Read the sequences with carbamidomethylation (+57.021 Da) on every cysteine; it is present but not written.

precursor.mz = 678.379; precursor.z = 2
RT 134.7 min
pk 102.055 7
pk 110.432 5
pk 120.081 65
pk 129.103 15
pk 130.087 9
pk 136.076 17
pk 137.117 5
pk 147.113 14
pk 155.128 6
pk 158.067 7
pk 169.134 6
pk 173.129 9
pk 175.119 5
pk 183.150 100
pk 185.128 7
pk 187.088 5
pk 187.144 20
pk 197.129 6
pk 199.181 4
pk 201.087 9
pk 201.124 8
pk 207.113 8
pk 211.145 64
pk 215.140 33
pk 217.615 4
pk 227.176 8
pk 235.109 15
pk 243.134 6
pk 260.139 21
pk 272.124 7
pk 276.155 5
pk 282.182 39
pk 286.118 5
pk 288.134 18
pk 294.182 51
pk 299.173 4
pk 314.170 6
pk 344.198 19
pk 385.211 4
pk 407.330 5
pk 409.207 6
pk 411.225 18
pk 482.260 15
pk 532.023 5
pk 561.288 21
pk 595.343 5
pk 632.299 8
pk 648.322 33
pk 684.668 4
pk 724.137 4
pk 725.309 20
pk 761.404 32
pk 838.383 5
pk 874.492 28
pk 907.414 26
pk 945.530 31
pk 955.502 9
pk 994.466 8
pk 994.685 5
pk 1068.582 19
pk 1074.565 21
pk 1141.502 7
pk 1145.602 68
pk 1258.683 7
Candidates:
* PLAEALLSGDLEK	0.99
Mods: none | Formula: C60H102N14O21 | Explained intensity: 60% | Bonds covered: 10 of 12 | Source protein: Protein DDI1 homolog 2 (DDI2, Q5TDH0) | Measured neutral mass: 1354.743 Da
Ions assigned: 102.055 immonium E, 129.103 y1-H2O, 130.087 y1-NH3, 147.113 y1, 173.129 internal LS-CO, 183.150 a2, 185.128 internal LA, 199.181 internal LL-CO, 201.087 internal AE, 201.124 internal LS, 211.145 b2, 215.140 internal LE-CO, 227.176 internal LL, 243.134 internal LE, 272.124 internal AEA, 276.155 y2, 282.182 b3, 314.170 internal LAE, 385.211 internal LAEA, 411.225 b4, 482.260 b5, 561.288 y5, 595.343 b6, 648.322 y6, 761.404 y7, 874.492 y8, 945.530 y9, 1074.565 y10, 1145.602 y11, 1258.683 y12

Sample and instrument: In terms of species, the sample is from Homo sapiens. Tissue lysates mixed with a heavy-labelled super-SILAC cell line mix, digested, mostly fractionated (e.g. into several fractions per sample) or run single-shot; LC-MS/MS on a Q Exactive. Fragmentation technique: HCD.